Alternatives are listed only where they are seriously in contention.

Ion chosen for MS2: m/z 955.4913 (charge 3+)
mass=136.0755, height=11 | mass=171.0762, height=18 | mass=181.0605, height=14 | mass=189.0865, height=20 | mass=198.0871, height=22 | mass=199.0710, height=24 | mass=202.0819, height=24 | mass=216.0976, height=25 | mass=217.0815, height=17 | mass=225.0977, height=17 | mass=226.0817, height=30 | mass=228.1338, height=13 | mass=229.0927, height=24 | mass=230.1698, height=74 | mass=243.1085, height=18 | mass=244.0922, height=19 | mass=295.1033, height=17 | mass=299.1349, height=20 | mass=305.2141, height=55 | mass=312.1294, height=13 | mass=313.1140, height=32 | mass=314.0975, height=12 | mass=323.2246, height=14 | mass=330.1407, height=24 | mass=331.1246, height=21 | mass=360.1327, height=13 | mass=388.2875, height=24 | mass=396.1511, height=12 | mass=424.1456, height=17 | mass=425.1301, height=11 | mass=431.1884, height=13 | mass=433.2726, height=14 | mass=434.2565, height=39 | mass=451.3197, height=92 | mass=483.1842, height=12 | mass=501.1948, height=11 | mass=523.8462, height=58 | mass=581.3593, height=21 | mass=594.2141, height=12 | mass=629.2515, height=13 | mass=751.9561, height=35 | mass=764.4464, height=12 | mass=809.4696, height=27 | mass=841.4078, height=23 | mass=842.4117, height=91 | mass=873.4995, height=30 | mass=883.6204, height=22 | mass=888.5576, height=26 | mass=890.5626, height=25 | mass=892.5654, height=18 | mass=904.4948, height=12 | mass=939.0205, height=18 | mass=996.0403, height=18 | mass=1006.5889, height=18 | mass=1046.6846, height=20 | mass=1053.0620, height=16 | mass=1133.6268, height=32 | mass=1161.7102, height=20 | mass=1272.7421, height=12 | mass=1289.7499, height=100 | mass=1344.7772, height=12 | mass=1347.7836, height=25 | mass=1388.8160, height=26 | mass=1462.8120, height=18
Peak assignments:
ion	m/z
Y immonium	136.0755
b2-H2O	171.0762
b2	189.0865
b3-H2O	299.1349
intact tag	305.2141
internal SQN-H2O	312.1294
internal NSE-H2O	313.1140
internal SQN	330.1407
internal NSE	331.1246
internal NNM	360.1327
b4	431.1884
y1	451.3197
b5-NH3	501.1948
y3++	523.8462
y4++	581.3593
b6-H2O	629.2515
y7++	751.9561
y8++	809.4696
y9++	873.4995
y2	883.6204
y10++	939.0205
y11++	996.0403
y3	1046.6846
y12++	1053.0620
y4	1161.7102
y5-H2O	1272.7421
Likeliest peptide: TSQNSELNNMQDLVEDYK[TMTpro]K[TMTpro]
Conf.: 99%
PTMs: a TMTpro tag on K18 and a TMTpro tag on K19
Formula: C109[13C]14H200N28[15N]4O43S
Precursor error: +0.1 ppm
Cleavages seen: 12 of 18
Species: Homo sapiens
Precursor neutral mass: 2863.452 Da
Order not shown by the fragments: T1-S2, Q3-N4, S5-L7, L13-E15

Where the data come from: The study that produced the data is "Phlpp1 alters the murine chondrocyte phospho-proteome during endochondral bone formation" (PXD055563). The sample is from Mus musculus. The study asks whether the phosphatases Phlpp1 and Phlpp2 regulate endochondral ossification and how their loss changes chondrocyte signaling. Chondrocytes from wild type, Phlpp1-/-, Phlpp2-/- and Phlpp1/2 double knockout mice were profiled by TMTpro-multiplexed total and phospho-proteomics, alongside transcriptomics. The sample: material: chondrocytes; extract: total protein (unenriched); fraction: 05. Proteins were proteolysed with trypsin. These spectra were measured on Orbitrap Fusion Lumos.